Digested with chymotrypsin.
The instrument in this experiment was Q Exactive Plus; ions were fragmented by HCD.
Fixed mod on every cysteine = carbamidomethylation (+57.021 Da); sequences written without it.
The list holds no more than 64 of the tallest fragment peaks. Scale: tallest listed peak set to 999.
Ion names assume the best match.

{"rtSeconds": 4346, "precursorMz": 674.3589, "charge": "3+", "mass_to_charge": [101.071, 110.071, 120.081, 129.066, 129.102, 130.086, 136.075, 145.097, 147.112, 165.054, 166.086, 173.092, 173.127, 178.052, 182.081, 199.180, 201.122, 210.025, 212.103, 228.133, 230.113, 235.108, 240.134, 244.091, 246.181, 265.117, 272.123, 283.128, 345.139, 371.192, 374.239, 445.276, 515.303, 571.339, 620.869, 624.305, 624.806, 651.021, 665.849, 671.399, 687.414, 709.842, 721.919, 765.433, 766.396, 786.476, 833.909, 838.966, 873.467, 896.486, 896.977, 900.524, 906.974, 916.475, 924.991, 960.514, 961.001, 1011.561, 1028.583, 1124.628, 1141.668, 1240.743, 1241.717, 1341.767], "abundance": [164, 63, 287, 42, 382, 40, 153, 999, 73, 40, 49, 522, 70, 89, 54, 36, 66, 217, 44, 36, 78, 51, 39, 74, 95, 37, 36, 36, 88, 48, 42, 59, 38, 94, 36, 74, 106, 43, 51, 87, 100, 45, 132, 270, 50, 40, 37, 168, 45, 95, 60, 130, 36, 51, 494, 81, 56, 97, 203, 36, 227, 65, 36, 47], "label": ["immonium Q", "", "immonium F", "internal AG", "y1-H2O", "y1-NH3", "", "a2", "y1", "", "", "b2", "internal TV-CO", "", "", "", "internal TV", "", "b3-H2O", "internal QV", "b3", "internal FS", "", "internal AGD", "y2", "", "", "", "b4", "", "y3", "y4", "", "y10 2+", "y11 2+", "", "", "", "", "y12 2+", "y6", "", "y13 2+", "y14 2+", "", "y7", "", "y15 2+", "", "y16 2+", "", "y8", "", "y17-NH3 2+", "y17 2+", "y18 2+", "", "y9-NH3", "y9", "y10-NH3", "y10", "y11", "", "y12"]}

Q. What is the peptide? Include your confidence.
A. TAGDFSTTVIQNVNKAQVK [99%]

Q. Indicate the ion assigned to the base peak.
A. The ion at m/z 145.097 is a2, corresponding to the first 2 residues (TA), charge 1+, minus CO.

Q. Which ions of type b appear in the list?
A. b2, b3 and b4.